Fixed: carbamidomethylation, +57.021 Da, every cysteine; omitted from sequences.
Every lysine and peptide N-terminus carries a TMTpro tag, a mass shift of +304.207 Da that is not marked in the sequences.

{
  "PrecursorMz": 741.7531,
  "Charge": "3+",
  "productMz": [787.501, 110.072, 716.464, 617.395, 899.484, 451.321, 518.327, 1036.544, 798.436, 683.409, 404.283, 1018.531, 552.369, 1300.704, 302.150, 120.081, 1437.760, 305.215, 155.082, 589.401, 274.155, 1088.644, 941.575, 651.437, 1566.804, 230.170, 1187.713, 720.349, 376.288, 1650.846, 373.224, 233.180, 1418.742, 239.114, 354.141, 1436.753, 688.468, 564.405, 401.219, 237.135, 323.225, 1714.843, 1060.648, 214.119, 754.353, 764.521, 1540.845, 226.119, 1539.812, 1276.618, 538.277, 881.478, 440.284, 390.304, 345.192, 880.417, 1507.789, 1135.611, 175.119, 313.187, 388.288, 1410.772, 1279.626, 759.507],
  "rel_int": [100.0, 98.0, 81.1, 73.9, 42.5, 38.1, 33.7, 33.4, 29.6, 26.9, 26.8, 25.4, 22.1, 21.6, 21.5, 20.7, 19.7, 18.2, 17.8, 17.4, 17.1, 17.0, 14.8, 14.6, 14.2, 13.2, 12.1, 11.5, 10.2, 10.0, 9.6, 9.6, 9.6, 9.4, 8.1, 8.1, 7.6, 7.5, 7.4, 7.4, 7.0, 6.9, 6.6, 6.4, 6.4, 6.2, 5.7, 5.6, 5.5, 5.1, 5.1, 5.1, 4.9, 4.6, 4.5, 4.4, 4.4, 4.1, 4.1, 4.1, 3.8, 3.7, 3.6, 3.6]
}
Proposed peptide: VNVVAPGFVHTDMTK
Probability: 99%
Next best: none found
Theoretical neutral mass: 2222.2379 Da
Error: -0.2 ppm
Bond coverage: 13 of 14
Species: Homo sapiens
Neutral mass: 2222.237 Da
Interpreted peaks:
110.072,imm H
120.081,imm F
155.082,internal-PG
214.119,internal-NV
226.119,internal-APG
237.135,internal-VH
239.114,internal-HT
302.150,internal-PGF
305.215,cleaved tag
313.187,internal-NVV
354.141,internal-HTD
376.288,a(1)
401.219,internal-PGFV
404.283,b(1)
451.321,y(1)
518.327,b(2)
538.277,internal-PGFVH
552.369,y(2)
589.401,a(3)
617.395,b(3)
683.409,y(3)
688.468,a(4)
716.464,b(4)
759.507,a(5)
787.501,b(5)
798.436,y(4)
881.478,y(5)-H2O
899.484,y(5)
941.575,b(7)
1018.531,y(6)-H2O
1036.544,y(6)
1060.648,a(8)
1088.644,b(8)
1135.611,y(7)
1187.713,b(9)
1418.742,y(10)-H2O
1436.753,y(10)
1507.789,y(11)
1540.845,b(12)

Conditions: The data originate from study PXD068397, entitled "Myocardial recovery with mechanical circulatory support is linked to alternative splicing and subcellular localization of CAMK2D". Source species: Homo sapiens. Cleavage enzyme: trypsin. The instrument in this experiment was Q Exactive HF-X. The software merged each recognised isotope cluster into one peak at charge 1.